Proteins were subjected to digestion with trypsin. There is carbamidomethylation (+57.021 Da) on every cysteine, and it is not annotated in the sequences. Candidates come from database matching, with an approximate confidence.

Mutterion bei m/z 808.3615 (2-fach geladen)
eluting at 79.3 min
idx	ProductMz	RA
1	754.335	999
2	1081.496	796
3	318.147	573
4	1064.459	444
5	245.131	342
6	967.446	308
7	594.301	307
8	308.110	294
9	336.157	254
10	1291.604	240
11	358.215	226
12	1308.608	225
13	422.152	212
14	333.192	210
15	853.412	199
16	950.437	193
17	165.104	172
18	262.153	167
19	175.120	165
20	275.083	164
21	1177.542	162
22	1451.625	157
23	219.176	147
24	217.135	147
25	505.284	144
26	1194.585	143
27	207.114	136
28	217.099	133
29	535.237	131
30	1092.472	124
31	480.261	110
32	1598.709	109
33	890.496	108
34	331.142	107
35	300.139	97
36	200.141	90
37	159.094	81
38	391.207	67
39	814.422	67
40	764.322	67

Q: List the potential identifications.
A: FCNINNVCNFASR
ID confidence: confident, 99%

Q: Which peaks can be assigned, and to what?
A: y1 at 175.120, y2 at 262.153, y3 at 333.192, y4 at 480.261, y5 at 594.301, y6 at 754.335, y7 at 853.412, y8 at 967.446, y9 at 1081.496, y10 at 1194.585, y11 at 1308.608, b2 at 308.110, b3 at 422.152, b4 at 535.237, y2-NH3 at 245.131, y8-NH3 at 950.437, y9-NH3 at 1064.459, y10-NH3 at 1177.542, y11-NH3 at 1291.604, y12-NH3 at 1451.625, internal CN at 275.083

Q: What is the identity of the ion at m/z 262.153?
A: The ion y2 gives the peak at m/z 262.153; it corresponds to the last 2 residues (SR), charge 1+.